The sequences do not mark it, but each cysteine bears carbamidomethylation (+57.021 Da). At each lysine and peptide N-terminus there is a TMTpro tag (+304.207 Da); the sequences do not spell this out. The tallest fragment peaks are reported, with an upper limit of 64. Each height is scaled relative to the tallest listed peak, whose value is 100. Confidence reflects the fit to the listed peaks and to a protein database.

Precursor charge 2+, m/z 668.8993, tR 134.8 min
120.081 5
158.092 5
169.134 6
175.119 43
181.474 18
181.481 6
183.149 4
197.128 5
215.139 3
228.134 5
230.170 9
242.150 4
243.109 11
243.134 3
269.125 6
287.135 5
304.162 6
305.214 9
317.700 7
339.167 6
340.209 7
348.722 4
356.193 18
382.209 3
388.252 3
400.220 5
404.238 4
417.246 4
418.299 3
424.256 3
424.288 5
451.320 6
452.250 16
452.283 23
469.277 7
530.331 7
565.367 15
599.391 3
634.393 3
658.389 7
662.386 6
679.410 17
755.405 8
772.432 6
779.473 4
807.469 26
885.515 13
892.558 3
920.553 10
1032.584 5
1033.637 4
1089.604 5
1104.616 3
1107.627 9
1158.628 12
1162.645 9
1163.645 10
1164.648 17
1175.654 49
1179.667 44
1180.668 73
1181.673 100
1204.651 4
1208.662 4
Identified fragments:
* 175.119 = y_1 +R
* 304.162 = y_2 +E
* 417.246 = y_3 +L
* 530.331 = y_4 +L
* 658.389 = y_5 +Q
* 772.432 = y_6 +N
* 885.515 = y_7 +L
* 452.283 = b_1 +F
* 565.367 = b_2 +L
* 679.410 = b_3 +N
* 807.469 = b_4 +Q
* 920.553 = b_5 +L
* 1033.637 = b_6 +L
* 158.092 = y_1-NH3
* 287.135 = y_2-NH3
* 400.220 = y_3-NH3
* 755.405 = y_6-NH3
* 662.386 = b_3-NH3
* 424.288 = a_1
* 779.473 = a_4
* 892.558 = a_5
* 356.193 = int(LNQ)
* 469.277 = int(LNQL)
* 120.081 = imm(F)
* 305.214 = whole tag
Peptide candidates: {"FLNQLLER": "secure, 99%"}
PTMs: only the fixed ones
Theoretical neutral mass: 1335.7835 Da
Precursor mass error: +0.4 ppm
Share of listed intensity explained: 34%
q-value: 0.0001
Taxon: Mus musculus
Precursor neutral mass: 1335.784 Da
Order not shown by the fragments: none

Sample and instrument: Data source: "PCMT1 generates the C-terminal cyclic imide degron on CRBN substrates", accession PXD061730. The study's record names Homo sapiens and Mus musculus. Sample conditions: run type: fraction series; material: hippocampus; tmt channels: wild type and Crbn knockout mice (4 each); fraction: 7. For digestion, trypsin was used. Fragmentation: HCD; instrument: Orbitrap Eclipse.